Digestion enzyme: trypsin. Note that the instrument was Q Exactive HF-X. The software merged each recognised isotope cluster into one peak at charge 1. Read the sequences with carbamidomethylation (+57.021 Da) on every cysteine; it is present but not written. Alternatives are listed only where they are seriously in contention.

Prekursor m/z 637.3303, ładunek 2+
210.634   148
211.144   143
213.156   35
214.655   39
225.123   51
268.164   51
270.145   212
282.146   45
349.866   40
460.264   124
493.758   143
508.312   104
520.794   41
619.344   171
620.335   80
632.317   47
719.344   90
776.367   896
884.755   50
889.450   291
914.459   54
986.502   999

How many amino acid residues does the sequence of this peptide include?
Residue count: 12.

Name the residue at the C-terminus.
Arginine, symbol R.

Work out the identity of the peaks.
m/z 460.264: y3
m/z 632.317: y5
m/z 719.344: y6
m/z 776.367: y7
m/z 889.450: y8
m/z 986.502: y9
m/z 493.758: y9++
m/z 270.145: b3-H2O
m/z 211.144: internal-PI
m/z 268.164: internal-PIG

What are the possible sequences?
STVPIGSGDWVR (confidence 99%)

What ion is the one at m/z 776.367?
m/z: 776.367 | Ion: y7 | Description: the last 7 residues (GSGDWVR), charge 1+